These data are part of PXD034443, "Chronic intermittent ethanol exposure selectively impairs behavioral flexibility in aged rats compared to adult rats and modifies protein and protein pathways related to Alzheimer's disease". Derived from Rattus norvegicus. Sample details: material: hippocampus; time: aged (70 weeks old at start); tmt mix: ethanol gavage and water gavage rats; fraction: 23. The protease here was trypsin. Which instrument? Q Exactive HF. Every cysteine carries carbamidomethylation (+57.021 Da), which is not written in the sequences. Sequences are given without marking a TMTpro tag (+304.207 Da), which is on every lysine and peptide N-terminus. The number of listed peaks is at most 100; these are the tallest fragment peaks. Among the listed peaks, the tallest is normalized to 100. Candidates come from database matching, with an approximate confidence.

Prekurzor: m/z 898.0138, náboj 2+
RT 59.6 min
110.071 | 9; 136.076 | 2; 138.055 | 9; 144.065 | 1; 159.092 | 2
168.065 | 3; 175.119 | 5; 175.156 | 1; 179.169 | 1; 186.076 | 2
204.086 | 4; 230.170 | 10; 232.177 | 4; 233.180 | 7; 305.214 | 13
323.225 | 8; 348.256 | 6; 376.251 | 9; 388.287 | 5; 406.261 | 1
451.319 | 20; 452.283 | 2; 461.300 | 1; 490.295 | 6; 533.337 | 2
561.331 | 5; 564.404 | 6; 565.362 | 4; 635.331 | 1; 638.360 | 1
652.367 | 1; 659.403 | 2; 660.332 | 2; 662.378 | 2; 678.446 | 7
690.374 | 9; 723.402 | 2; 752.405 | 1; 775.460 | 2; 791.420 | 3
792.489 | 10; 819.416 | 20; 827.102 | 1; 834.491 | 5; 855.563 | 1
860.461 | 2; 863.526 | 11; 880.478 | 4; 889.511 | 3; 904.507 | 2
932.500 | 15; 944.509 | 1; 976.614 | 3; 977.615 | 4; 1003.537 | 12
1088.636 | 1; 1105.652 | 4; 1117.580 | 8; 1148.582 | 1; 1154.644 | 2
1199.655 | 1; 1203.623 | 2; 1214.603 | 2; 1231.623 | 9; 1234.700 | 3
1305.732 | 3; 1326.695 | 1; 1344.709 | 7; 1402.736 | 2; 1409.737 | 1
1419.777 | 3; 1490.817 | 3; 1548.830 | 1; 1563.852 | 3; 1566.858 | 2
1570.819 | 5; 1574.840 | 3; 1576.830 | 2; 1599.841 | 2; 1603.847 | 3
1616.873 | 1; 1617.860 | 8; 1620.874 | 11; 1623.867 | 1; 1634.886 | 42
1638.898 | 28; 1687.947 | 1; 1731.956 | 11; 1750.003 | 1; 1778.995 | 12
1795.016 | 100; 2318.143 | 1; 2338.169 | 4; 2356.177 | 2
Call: ANAEELANNLK (0.99)
Modifications: only the fixed ones | Theoretical neutral mass: 1794.0133 Da | Precursor error: -0.1 ppm | Backbone bonds with an ion: 10 of 10 | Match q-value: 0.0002 | Protein's organism: Rattus norvegicus | Observed mass: 1794.013 Da
Assignments: 451.319 [y1+]; 564.404 [y2+]; 678.446 [y3+]; 792.489 [y4+]; 863.526 [y5+]; 976.614 [y6+]; 1105.652 [y7+]; 1234.700 [y8+]; 1305.732 [y9+]; 1419.777 [y10+]; 376.251 [b1+]; 490.295 [b2+]; 561.331 [b3+]; 690.374 [b4+]; 819.416 [b5+]; 932.500 [b6+]; 1003.537 [b7+]; 1117.580 [b8+]; 1231.623 [b9+]; 1344.709 [b10+]; 775.460 [y4-NH3+]; 1088.636 [y7-NH3+]; 1402.736 [y10-NH3+]; 1214.603 [b9-NH3+]; 1326.695 [b10-H2O+]; 348.256 [a1+]; 533.337 [a3+]; 662.378 [a4+]; 791.420 [a5+]; 904.507 [a6+]; 1203.623 [a9+]; 1795.016 [precursor+]; 305.214 [intact tag]